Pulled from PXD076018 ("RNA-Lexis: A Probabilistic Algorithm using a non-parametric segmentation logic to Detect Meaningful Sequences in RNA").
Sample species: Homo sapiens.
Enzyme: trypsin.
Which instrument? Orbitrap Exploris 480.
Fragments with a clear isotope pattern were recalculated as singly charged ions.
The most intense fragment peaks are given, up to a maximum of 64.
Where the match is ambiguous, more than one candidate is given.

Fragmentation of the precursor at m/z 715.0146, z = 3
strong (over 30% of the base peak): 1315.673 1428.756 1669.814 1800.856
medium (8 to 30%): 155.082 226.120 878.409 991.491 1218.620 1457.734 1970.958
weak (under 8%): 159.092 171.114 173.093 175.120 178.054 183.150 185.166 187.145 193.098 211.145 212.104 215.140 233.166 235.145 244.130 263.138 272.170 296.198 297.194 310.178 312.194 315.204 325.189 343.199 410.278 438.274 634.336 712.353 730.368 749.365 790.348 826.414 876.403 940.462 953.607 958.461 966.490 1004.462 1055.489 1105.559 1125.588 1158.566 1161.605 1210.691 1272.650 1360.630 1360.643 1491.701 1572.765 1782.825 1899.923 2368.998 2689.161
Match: ATAVMPDGQFK(cam)DISLSDYK
Confidence: 0.90
Lower-ranked matches: none in contention
Bond coverage: 11 of 18
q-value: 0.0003
Protein match: Peroxiredoxin-1 (PRDX1, Q06830)
Protein positions: 17-35
Protein's organism: Homo sapiens
Labelled peaks:
m/z 1669.814: y14
m/z 1800.856: y15
m/z 226.120: b3-H2O
m/z 1970.958: y17
m/z 155.082: b2-H2O
m/z 1457.734: y12
m/z 325.189: b4-H2O
m/z 310.178: y2
m/z 1899.923: y16
m/z 940.462: y8
m/z 343.199: b4
m/z 315.204: a4
m/z 173.093: b2
m/z 1572.765: y13
m/z 1272.650: y10
m/z 712.353: y6
m/z 244.130: b3
m/z 1125.588: y9